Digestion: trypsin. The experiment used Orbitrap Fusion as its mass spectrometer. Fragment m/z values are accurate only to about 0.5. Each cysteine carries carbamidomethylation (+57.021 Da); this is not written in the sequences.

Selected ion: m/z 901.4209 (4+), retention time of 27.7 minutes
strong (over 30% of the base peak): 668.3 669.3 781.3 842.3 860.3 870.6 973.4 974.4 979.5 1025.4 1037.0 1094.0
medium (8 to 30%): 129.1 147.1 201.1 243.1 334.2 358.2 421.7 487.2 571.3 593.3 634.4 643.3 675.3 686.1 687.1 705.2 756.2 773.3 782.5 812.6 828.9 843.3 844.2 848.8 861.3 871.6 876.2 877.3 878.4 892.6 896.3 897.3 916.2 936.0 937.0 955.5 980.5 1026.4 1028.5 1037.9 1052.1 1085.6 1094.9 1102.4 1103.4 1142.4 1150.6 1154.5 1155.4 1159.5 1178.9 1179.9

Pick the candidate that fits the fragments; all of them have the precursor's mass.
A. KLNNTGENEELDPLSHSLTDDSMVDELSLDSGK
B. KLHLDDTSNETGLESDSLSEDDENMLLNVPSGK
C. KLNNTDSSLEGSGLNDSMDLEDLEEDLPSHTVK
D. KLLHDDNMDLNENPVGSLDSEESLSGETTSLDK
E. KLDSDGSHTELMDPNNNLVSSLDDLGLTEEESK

C
A count of matched b and y ions gives 7 for A, 6 for B, 26 for C, 5 for D and 5 for E.

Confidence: very strong
Labelled peaks:
y6 668.3
y19++ 1094.0
b8 860.3
b9 973.4
b8-H2O 842.3
y18++ 1037.0
y17++ 979.5
y6 iso1 669.3
y9 1025.4
y7 781.3
y15++ 870.6
b9 iso1 974.4
b8 iso1 861.3
y8 896.3
y20++ 1150.6
y5 or b5 571.3
y16++ 936.0
y10 1154.5
y11++ 634.4
y9 iso1 1026.4
y8-H2O 878.4
y10 iso1 1155.4
b11 1159.5
b9-H2O 955.5
y7 iso1 782.5
b9++ 487.2
y8 iso1 897.3
y1 147.1
b7 773.3
y21++ 1178.9
b7-NH3 or y13++ 756.2